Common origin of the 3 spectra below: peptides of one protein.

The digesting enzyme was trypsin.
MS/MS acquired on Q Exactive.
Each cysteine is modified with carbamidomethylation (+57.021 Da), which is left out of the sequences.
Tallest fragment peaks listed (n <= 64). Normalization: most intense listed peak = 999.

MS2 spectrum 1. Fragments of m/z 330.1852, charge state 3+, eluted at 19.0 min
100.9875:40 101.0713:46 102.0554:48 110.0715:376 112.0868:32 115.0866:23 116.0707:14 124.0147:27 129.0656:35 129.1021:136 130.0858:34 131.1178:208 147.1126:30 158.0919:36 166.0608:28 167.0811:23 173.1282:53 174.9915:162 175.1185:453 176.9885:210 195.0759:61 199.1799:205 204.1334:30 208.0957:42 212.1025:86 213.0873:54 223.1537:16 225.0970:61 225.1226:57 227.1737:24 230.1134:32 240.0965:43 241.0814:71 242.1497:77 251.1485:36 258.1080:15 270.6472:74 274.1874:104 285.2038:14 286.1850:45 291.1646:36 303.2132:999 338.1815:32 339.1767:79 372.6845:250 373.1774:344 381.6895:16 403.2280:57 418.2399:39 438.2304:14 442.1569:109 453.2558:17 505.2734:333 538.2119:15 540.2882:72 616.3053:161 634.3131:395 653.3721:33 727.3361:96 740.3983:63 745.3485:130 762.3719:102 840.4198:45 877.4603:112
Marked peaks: 303.2132 (y2), 175.1185 (y1), 634.3131 (y5), 373.1774 (y6-17^2), 505.2734 (y4), 372.6845 (y6-18^2), 199.1799 (a2), 616.3053 (y5-18), 745.3485 (y6-17), 762.3719 (y6), 242.1497 (int(LQ)), 102.0554 (imm(E)), 101.0713 (imm(Q)), 286.1850 (y2-17), 240.0965 (int(QE-18)), 418.2399 (y3), 158.0919 (y1-17), 230.1134 (int(QE-28)), 112.0868 (imm(R-17)), 227.1737 (b2), 381.6895 (y6^2), 258.1080 (int(QE)), 285.2038 (y2-18), 438.2304 (y7^2)
Peptide candidates:
* LLQESDKR, confident, 99%
Likely interfering peptide: IHSIHEVR/3 at m/z 330.85, with 251.1485 (b2), 274.1874 (y2), 338.1815 (b3), 403.2280 (y3), 540.2882 (y4), 653.3721 (y5), 740.3983 (y6), 877.4603 (y7)

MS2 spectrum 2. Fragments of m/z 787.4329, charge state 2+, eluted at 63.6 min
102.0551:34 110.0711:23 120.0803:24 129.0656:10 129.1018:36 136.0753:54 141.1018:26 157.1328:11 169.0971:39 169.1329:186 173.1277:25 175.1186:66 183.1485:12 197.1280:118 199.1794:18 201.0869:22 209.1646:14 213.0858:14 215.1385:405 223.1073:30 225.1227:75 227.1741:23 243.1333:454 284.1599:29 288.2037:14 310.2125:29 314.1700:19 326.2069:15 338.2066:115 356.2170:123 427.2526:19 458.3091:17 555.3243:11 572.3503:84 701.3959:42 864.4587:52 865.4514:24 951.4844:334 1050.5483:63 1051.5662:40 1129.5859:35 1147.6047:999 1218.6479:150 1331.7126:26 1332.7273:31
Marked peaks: 1147.6047 (y10), 243.1333 (b2), 215.1385 (a2), 951.4844 (y8), 169.1329 (int(PV-28)), 1218.6479 (y11), 356.2170 (b3), 197.1280 (int(PV)), 338.2066 (b3-18), 572.3503 (y5), 225.1227 (b2-18), 175.1186 (y1), 1050.5483 (y9), 136.0753 (imm(Y)), 864.4587 (y7), 701.3959 (y6), 169.0971 (int(AP)), 1129.5859 (y10-18), 102.0551 (a1), 1332.7273 (y12 13C), 284.1599 (int(PVS)), 141.1018 (int(AP-28)), 1331.7126 (y12), 227.1741 (int(LL)), 427.2526 (b4), 199.1794 (int(LL-28)), 458.3091 (y4), 288.2037 (y2), 555.3243 (y5-17)
Peptide candidates:
* ELLAPVSYENGILR, confident, 99%

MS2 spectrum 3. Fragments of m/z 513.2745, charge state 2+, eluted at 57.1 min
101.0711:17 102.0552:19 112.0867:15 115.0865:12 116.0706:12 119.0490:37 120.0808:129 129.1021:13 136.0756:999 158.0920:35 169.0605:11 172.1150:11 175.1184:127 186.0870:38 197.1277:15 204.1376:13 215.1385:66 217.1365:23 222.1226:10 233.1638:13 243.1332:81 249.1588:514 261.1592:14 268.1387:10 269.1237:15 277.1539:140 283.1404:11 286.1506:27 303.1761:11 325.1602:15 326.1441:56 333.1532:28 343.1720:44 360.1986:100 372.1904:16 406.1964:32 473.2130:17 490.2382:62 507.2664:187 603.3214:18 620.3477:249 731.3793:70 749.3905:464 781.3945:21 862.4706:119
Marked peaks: 136.0756 (imm(Y)), 249.1588 (a2), 749.3905 (y6), 620.3477 (y5), 507.2664 (y4), 277.1539 (b2), 120.0808 (imm(F)), 175.1184 (y1), 862.4706 (y7), 360.1986 (y3), 243.1332 (int(LE)), 731.3793 (y6-18), 215.1385 (int(LE-28)), 490.2382 (y4-17), 343.1720 (y3-17), 186.0870 (int(GQ)), 158.0920 (y1-17), 406.1964 (b3), 333.1532 (int(FGQ)), 286.1506 (y2-17), 102.0552 (imm(E)), 603.3214 (y5-17), 101.0711 (imm(Q)), 112.0867 (imm(R-17)), 261.1592 (int(LF)), 233.1638 (int(LF-28)), 303.1761 (y2)
Peptide candidates:
* YLELFGQR, confident, 99%

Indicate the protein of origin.
4Fe-4S ferredoxin-type domain-containing protein (HMPREF9195_02062, A0AA87TFS3, Treponema medium).

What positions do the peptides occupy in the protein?
YLELFGQR (41-48), LLQESDKR (288-295), ELLAPVSYENGILR (723-736).

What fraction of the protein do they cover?
3% of the sequence (30 out of 1009 residues).